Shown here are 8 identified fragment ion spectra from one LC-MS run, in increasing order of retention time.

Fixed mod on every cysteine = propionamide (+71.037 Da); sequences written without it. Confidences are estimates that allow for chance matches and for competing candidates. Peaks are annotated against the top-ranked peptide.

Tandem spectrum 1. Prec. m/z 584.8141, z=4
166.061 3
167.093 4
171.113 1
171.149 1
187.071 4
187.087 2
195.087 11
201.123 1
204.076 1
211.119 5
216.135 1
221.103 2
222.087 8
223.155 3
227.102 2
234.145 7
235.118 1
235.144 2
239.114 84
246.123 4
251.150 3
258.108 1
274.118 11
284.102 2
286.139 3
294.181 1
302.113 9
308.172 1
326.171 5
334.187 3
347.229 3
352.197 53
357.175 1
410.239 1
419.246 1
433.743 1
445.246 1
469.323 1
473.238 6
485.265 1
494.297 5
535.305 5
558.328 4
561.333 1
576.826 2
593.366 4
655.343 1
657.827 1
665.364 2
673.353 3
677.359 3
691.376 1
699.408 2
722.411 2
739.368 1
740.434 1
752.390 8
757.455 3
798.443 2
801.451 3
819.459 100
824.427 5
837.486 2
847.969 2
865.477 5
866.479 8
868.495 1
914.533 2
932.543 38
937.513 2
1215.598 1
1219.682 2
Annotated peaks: y4 (469.323), y7 (740.434), y8 (837.486), y8 2+ (419.246), y11 (1219.682), y13 3+ (485.265), y15 2+ (798.443), y16 2+ (847.969), b2 (187.071), b3 (286.139), b4 (357.175), y7-H2O (722.411), y8-H2O (819.459), y8-H2O 2+ (410.239), int AGE (258.108), int VPP (294.181)
Hits:
1) DAVAGEVVAAPHPWVPPSSPPKK: 0.90
Modified residues: none
Molecular formula: C108H166N28O30
Matched intensity: 26%
Bonds covered: 10 of 22

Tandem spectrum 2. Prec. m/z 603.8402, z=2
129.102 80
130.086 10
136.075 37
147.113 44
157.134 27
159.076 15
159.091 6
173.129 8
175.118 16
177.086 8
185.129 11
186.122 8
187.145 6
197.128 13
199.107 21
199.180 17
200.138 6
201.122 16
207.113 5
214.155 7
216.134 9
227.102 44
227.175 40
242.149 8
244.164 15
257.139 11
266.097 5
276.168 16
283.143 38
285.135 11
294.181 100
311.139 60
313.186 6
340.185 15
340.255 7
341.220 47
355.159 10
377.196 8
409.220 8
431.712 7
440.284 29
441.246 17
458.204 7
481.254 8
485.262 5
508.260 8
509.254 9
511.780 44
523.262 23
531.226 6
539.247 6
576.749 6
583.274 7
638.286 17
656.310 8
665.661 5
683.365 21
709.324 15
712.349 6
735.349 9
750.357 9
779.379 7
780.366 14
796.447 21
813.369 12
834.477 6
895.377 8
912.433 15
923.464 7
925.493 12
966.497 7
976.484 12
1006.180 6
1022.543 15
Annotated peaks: y1 (147.113), y2 (244.164), y3 (341.220), y4 (440.284), y7 (683.365), y8 (796.447), y9 (925.493), y10 (1022.543), y10 2+ (511.780), b2 (185.129), y1-H2O (129.102), y1-NH3 (130.086), a2 (157.134), int LAG (242.149), int VPP (294.181), int LPE (340.185)
Hits:
1) ALPELAGDVPPK: 0.99
Modified residues: none
Molecular formula: C55H91N13O17
Matched intensity: 41%
Bonds covered: 8 of 11

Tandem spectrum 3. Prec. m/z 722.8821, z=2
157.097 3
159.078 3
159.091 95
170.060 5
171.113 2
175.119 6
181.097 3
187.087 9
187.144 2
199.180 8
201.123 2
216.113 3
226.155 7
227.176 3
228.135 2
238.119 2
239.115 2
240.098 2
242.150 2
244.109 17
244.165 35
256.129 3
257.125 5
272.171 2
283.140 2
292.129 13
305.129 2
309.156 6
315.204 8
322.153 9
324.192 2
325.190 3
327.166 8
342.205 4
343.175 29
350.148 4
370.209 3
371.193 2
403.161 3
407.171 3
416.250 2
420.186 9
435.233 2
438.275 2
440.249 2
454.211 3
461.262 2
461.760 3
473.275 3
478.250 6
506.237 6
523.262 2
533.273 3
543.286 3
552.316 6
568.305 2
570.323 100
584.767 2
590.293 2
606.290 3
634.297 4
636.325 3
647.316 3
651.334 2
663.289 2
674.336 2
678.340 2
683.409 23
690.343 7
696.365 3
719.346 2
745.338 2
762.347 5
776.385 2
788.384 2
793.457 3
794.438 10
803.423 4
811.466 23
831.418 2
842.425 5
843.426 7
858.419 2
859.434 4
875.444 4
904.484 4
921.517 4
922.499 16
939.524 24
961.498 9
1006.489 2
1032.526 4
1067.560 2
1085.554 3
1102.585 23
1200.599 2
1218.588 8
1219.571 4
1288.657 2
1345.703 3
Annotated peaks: y1 (175.119), y6 (690.343), y7 (803.423), y8 (904.484), y9 (961.498), y10 (1032.526), y12 (1218.588), b2 (227.176), b3 (342.205), y11-H2O (1085.554), y11-H2O 2+ (543.286), y12-H2O (1200.599), b3-H2O (324.192), b9-H2O (794.438), a2 (199.180)
Hits:
1) LIDAAGTLGTDELR: 0.90
Modified residues: none
Molecular formula: C61H105N17O23
Matched intensity: 11%
Bonds covered: 8 of 13

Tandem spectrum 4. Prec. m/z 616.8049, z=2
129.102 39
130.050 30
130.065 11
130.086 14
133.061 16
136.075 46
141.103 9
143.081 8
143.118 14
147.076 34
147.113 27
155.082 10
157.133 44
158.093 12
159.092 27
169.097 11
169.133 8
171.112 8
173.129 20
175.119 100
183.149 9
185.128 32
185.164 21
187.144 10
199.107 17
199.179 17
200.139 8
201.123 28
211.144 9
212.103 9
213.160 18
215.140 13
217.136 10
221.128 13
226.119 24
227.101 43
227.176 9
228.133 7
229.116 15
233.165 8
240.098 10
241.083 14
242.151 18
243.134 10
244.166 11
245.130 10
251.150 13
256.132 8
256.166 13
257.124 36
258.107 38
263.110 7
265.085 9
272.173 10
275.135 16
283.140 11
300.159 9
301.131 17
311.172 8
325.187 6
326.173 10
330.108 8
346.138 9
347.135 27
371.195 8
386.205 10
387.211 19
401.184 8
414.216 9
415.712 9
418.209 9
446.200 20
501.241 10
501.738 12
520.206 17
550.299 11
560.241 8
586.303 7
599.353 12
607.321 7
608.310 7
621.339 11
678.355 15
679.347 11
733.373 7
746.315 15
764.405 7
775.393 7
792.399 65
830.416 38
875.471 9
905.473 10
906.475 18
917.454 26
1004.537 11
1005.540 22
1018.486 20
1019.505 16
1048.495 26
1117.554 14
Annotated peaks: y1 (175.119), y4 (586.303), y5 (733.373), y6 (830.416), y6 2+ (415.712), y7 (917.454), y8 (1048.495), b2 (185.128), y1-NH3 (158.093), a2 (157.133), imm Y (136.075)
Hits:
1) ALMSPFYTFR: 0.90
Modified residues: none
Molecular formula: C59H85N13O14S
Matched intensity: 21%
Bonds covered: 6 of 9

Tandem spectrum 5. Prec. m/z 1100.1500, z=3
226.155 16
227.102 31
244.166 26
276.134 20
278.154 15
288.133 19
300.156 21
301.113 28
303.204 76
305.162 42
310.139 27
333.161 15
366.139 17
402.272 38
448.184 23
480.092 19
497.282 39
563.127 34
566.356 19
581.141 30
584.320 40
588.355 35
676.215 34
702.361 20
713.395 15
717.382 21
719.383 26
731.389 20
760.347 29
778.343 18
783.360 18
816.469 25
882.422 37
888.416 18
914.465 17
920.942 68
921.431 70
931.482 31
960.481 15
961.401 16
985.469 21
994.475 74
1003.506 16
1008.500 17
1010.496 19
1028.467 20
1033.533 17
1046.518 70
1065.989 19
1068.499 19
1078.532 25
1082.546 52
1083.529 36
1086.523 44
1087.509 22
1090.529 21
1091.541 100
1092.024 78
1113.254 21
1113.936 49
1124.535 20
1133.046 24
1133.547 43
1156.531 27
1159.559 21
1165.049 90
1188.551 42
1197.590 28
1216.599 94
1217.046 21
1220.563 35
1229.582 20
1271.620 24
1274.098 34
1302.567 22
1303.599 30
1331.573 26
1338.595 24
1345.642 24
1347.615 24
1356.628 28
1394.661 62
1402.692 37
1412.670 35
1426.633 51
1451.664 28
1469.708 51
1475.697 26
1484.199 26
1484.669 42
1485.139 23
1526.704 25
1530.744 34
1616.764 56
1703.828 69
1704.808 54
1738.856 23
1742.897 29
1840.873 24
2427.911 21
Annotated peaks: y3 (303.204), y4 (402.272), y5 (588.355), y6 (717.382), y7 (816.469), y8 (931.482), y9 (1046.518), y11 (1216.599), y12 (1345.642), y13 (1402.692), y15 (1530.744), y21 2+ (1065.989), b4 (333.161), b5 (448.184), y8-NH3 (914.465), y20-H2O 2+ (1028.467), y26-NH3 2+ (1338.595), a4 (305.162)
Hits:
1) GGAFDGTM[Oxidation]NGPFGHGYGEGAGEGIDDVEWVVGK: 0.90
Modified residues: oxidation on M8
Molecular formula: C144H204N38O50S
Matched intensity: 20%
Bonds covered: 14 of 32

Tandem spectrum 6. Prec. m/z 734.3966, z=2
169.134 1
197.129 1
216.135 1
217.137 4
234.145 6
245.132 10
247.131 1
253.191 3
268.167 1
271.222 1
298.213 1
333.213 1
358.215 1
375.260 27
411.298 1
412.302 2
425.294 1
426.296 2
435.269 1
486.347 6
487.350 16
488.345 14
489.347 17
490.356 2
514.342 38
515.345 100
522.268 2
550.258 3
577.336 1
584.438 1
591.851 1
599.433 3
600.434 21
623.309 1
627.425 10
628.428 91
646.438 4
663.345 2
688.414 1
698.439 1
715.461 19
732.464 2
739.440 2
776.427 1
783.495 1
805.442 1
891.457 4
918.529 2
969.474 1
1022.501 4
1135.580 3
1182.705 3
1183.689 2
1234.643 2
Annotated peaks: y2 (234.145), y3 (333.213), y5 (577.336), y7 (805.442), y8 (918.529), b5 (550.258), b6 (663.345), b7 (776.427), b8 (891.457), b9 (1022.501), b10 (1135.580), b11 (1234.643), y2-H2O (216.135), a2 (197.129), a5 (522.268)
Hits:
1) [Gln->pyro-Glu]-QITSHLLDMLVSK: 0.90
Modified residues: cyclisation to pyroglutamate on the N-terminus
Molecular formula: C65H110N16O20S
Matched intensity: 8%
Bonds covered: 7 of 12

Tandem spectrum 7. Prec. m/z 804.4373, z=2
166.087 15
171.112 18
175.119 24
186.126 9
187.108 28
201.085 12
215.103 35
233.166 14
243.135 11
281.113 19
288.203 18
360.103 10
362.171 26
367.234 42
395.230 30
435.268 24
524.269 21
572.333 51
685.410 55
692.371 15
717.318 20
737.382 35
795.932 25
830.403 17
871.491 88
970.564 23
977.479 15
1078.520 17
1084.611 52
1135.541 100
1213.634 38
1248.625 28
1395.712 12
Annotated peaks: y1 (175.119), y2 (288.203), y3 (435.268), y4 (572.333), y5 (685.410), y6 (871.491), y7 (970.564), y8 (1084.611), y9 (1213.634), y11 2+ (692.371), b4 (395.230), b5 (524.269), b7 (737.382), a4 (367.234), precursor-NH3 2+ (795.932), int IG (171.112), int LE (243.135)
Hits:
1) [Gln->pyro-Glu]-QIGLENVWLHFIR: 0.99
Modified residues: cyclisation to pyroglutamate on the N-terminus
Molecular formula: C77H114N20O18
Matched intensity: 60%
Bonds covered: 10 of 12
Likely co-fragmented peptide: DVFLGTFLYEYSR/2 at m/z 805.40, with b2 (215.103), b3 (362.171), y5 (717.318), y6 (830.403), y8 (1078.520), y9 (1135.541), y10 (1248.625)

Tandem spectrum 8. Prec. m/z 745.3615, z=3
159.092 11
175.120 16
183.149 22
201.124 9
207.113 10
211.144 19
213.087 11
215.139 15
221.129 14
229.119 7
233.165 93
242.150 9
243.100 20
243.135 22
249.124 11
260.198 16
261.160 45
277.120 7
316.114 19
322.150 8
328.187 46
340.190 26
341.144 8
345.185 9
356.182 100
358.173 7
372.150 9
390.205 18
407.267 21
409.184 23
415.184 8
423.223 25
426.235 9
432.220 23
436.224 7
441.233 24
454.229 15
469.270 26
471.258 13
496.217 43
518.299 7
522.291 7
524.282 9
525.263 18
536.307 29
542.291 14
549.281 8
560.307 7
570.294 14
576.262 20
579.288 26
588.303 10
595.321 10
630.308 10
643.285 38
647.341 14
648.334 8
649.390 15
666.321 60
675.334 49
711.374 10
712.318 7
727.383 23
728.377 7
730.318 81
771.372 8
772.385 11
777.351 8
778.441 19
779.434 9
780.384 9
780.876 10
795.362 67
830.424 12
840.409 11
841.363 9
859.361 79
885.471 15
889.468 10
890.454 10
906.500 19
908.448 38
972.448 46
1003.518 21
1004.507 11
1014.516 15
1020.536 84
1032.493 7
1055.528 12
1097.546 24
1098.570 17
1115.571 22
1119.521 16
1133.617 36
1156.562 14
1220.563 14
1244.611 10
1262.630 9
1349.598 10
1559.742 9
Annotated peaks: y1 (175.120), y2 (322.150), y3 (409.184), y4 (496.217), y5 (643.285), y6 (730.318), y7 (859.361), y8 (972.448), y9 (1119.521), y10 (1220.563), y11 (1349.598), y13 (1559.742), y13 2+ (780.384), b2 (261.160), b3 (390.205), b5 (576.262), b6 (675.334), b7 (772.385), b8 (885.471), b9 (1014.516), b10 (1115.571), b11 (1262.630), y3-CH4SO (345.185), y4-CH4SO (432.220), y5-CH4SO (579.288), y6-CH4SO (666.321), y6-H2O (712.318), y7-CH4SO (795.362), y7-H2O (841.363), y8-CH4SO (908.448), y10-CH4SO (1156.562), y13-H2O 2+ (771.372), b10-H2O (1097.546), b11-H2O (1244.611), a2 (233.165), a6 (647.341), int EGE (316.114), int PLE (340.190), int EGEV (415.184), int PLET (441.233), int PLETF (588.303)
Hits:
1) FLEGEVPLETFLESFSSM[Oxidation]R: 0.99
Modified residues: oxidation on M18
Molecular formula: C101H152N22O33S
Matched intensity: 52%
Bonds covered: 16 of 18

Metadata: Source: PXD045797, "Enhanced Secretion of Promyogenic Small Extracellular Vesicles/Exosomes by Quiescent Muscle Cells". The sample originates from Mus musculus. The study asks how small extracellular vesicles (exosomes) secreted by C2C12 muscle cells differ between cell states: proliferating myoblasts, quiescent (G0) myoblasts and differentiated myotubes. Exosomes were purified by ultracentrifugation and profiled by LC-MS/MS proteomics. Digestion: trypsin. Instrument: Orbitrap Exploris 240 (fragmentation by HCD).